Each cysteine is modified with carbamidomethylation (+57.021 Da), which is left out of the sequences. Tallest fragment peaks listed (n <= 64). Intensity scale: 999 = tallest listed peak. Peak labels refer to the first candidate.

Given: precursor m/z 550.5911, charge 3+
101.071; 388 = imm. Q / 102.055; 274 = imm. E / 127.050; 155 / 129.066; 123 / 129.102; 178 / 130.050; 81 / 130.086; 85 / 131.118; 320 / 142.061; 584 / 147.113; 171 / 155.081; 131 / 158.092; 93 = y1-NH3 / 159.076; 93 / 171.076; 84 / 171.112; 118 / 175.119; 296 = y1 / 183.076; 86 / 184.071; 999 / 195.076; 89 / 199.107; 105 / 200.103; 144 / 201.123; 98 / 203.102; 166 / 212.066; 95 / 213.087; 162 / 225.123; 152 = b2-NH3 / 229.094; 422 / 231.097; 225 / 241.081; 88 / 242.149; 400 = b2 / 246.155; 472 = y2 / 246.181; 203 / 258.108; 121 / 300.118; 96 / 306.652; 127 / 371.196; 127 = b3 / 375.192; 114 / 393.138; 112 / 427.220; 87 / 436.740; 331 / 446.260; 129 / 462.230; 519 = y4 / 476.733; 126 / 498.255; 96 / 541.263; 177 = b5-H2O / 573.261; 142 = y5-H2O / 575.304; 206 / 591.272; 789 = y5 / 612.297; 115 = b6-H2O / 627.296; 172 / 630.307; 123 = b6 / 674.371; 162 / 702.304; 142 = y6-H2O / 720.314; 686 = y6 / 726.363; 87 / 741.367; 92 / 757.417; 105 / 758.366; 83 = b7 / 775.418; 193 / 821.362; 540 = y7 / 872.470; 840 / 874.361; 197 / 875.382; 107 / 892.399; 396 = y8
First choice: LQETSAQATEESEAR
Match probability: 99%
Modifications: none
Chemical formula: C65H108N20O30
Precursor error: -1.5 ppm
Share of listed intensity explained: 41%
Source protein: Uncharacterized protein (D9Q98_004762, A0A9D4YXR7)
Protein's organism: Chlorella vulgaris
Observed mass: 1648.751 Da
Order not fixed by the main ion series: L1-Q2, T4-A6, S12-E13

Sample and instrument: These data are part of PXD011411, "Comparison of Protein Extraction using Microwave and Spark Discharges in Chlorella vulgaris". The material is from Chlorella vulgaris. Recorded for this sample: material: whole cells; treatment: spark discharge; extract: pellet; time: directly processed. enzyme=trypsin. Precursors were fragmented using HCD; instrument: Q Exactive.